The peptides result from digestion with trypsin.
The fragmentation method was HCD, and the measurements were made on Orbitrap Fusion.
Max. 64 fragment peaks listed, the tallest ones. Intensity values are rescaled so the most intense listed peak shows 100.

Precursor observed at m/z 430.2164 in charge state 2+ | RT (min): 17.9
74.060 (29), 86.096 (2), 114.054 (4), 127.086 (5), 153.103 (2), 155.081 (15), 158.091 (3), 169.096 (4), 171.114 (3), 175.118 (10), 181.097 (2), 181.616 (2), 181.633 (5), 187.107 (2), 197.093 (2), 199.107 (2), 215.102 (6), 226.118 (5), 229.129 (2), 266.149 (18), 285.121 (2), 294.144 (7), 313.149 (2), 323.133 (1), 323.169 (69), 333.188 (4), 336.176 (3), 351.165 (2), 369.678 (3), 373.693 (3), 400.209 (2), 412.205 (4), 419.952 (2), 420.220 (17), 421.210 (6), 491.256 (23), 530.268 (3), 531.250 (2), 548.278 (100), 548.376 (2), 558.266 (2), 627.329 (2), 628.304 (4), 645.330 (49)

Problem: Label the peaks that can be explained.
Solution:
mz,ion
175.118,y1 +R
333.188,y3 +SA
420.220,y4 +S
491.256,y5 +A
548.278,y6 +G
645.330,y7 +P
323.169,y7(2+)
373.693,y8(2+) +T
114.054,b1 +[Acetyl]-A
215.102,b2 +T
158.091,y1-NH3
229.129,y2-NH3
530.268,y6-H2O
531.250,y6-NH3
628.304,y7-NH3
197.093,b2-H2O
294.144,b3-H2O
351.165,b4-H2O
187.107,a2
421.210,precursor-H2O(2+)
127.086,int PG-CO
155.081,int PG
171.114,int TP-CO
181.097,int TP-H2O
199.107,int TP
226.118,int PGA
313.149,int PGAS
74.060,immonium T

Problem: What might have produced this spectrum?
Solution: [Acetyl]-ATPGASSAR
Probability correct: 0.99

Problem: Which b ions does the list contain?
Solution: b1 and b2.

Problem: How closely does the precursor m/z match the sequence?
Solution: That is an error of -1.5 ppm, since the calculated m/z is 430.2170.